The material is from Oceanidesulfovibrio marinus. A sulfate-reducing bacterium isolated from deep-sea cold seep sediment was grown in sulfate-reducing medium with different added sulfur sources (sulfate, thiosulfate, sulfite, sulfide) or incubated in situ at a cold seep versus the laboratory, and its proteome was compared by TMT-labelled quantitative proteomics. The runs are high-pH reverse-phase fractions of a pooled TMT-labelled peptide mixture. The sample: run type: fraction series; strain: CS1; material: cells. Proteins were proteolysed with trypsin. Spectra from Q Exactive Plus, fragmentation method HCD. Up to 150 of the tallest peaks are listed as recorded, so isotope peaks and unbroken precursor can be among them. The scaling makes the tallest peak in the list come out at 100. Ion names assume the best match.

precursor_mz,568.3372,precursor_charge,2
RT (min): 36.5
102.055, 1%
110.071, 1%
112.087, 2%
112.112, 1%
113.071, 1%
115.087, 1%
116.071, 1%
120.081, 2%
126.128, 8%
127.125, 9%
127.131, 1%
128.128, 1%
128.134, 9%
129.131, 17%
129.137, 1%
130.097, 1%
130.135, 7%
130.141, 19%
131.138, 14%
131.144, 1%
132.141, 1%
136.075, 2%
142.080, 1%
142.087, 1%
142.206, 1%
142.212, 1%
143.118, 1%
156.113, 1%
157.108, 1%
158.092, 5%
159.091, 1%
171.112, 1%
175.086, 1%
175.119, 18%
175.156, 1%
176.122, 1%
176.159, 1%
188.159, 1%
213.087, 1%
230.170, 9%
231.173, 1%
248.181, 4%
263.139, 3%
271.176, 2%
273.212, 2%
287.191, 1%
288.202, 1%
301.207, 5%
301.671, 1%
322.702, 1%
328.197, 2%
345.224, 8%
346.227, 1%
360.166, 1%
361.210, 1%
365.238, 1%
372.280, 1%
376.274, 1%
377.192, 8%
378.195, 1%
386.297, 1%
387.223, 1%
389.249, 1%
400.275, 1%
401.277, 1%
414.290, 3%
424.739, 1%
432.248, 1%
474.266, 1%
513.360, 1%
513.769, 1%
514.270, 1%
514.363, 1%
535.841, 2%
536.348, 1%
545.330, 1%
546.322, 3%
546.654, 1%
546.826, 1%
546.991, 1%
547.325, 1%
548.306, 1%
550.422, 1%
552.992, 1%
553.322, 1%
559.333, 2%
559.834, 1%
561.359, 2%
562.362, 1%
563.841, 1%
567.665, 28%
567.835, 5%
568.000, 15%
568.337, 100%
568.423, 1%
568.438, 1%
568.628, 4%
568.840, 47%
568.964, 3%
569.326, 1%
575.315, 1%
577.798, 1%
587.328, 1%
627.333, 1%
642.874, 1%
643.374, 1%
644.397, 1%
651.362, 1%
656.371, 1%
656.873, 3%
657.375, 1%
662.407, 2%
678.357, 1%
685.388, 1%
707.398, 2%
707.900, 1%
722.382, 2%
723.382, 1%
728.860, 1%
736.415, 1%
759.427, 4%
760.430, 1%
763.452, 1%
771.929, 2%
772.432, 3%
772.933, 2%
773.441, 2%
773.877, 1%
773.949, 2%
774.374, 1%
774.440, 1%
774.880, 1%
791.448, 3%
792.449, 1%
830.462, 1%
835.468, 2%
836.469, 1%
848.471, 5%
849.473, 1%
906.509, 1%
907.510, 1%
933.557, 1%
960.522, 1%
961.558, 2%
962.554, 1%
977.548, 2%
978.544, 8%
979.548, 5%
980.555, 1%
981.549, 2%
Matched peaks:
175.119,y(1) +R
288.202,y(2) +L
345.224,y(3) +G
474.266,y(4) +E
575.315,y(5) +T
722.382,y(6) +F
835.468,y(7) +I
301.207,b(1) +[TMT6plex]-A
414.290,b(2) +I
561.359,b(3) +F
662.407,b(4) +T
791.448,b(5) +E
848.471,b(6) +G
961.558,b(7) +L
157.108,y(1)-H2O
158.092,y(1)-NH3
271.176,y(2)-NH3
328.197,y(3)-NH3
644.397,b(4)-H2O
830.462,b(6)-H2O
273.212,a(1)
386.297,a(2)
763.452,a(5)
933.557,a(7)
559.333,prec-H2O++
568.337,prec++
143.118,internal GL-CO
171.112,internal GL
102.055,Imm-E
112.087,Imm-R-NH3
120.081,Imm-F
230.170,whole tag
126.128,tag reporter
127.125,tag reporter
127.131,tag reporter
128.128,tag reporter
128.134,tag reporter
129.131,tag reporter
129.137,tag reporter
130.135,tag reporter
130.141,tag reporter
131.138,tag reporter
131.144,tag reporter
132.141,tag reporter isotope
176.122,y(1) isotope
231.173,whole tag isotope
346.227,y(3) isotope
559.834,prec-H2O++ isotope
562.362,b(3) isotope
723.382,y(6) isotope
792.449,b(5) isotope
836.469,y(7) isotope
849.473,b(6) isotope
962.554,b(7) isotope
Proposed sequence: [TMT6plex]-AIFTEGLR
Posterior probability: 99%
Modifications: a TMT 6/10/11-plex tag on the N-terminus
Calculated mass: 1134.6600 Da
Precursor mass error: -0.1 ppm
Share of listed intensity explained: 57%
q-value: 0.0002
Order not shown by the fragments: none